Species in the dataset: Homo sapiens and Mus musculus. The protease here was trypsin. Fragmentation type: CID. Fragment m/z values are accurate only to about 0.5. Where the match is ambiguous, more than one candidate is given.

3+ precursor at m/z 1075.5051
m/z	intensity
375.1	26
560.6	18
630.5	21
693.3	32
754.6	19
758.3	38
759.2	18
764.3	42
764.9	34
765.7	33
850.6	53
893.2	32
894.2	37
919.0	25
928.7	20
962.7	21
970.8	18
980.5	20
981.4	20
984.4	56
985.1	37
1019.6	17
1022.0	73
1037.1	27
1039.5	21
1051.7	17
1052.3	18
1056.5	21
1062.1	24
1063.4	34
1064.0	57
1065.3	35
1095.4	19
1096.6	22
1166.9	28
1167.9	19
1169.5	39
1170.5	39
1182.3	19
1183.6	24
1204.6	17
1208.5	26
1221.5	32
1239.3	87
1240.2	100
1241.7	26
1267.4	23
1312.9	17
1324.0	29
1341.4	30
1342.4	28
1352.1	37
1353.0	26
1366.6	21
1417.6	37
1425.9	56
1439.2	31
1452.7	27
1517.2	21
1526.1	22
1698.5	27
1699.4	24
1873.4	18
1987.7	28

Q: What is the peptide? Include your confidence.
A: [+229.1629]-ESLAQGPDAATADELSSLGSDSEANGFAER (prob. 0.99)

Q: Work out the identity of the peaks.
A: 1239.3 y12, 1022.0 b19^2+, 1064.0 y21^2+, 1425.9 b27^2+, 984.4 b18-H2O^2+, 764.3 y7, 1169.5 b10, 758.3 b5, 1352.1 b26^2+, 1065.3 b20^2+, 693.3 y6, 893.2 y8, 1341.4 b12, 1324.0 b25^2+, 1342.4 b12 isotope, 1166.9 b22^2+, 1698.5 b15, 375.1 y3, 1699.4 b15 isotope, 1526.1 b29^2+, 1056.5 b20-H2O^2+, 980.5 y9, 1095.4 y10, 1182.3 y11, 759.2 b5 isotope

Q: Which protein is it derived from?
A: TBC1 domain family member 10A (Tbc1d10a, P58802, Mus musculus), residues 24 to 53.